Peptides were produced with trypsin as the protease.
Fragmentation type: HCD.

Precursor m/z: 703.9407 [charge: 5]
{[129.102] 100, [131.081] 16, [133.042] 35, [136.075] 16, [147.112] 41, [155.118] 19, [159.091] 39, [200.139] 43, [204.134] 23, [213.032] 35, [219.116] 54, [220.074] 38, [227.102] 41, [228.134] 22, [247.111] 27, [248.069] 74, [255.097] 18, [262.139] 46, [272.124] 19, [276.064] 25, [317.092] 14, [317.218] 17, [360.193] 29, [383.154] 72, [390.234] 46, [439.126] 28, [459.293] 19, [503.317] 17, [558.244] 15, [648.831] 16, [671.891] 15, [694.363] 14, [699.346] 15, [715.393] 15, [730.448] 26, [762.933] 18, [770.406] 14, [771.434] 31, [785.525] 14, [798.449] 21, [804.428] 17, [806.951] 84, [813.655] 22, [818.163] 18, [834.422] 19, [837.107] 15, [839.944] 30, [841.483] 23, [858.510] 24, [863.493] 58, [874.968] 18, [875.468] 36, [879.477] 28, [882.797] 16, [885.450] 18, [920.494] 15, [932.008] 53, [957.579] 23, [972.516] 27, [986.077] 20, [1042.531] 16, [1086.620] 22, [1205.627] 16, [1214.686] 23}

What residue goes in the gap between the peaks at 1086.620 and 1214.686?
The step is 128.066; glutamine (Q) has residue mass 128.059 and matches it.

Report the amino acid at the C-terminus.
Lysine [K].

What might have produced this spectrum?
SC(cam)C(cam)DYALHVDITHWNDSVKQEVQNLIKDK [0.99]

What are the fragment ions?
147.112 y1 | 262.139 y2 | 390.234 y3 | 503.317 y4 | 730.448 y6 | 858.510 y7 | 957.579 y8 | 1086.620 y9 | 1214.686 y10 | 671.891 y11^2 | 879.477 y15^2 | 972.516 y16^2 | 694.363 y17^3 | 1205.627 y20^2 | 837.107 y21^3 | 882.797 y22^3 | 920.494 y23^3 | 248.069 b2 | 129.102 y1-H2O | 841.483 y7-NH3 | 220.074 a2 | 133.042 imm C(cam) | 136.075 imm Y | 159.091 imm W

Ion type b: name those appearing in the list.
b2.

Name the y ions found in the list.
y1, y2, y3, y4, y6, y7, y8, y9, y10, y11, y15, y16, y17, y20, y21, y22 and y23.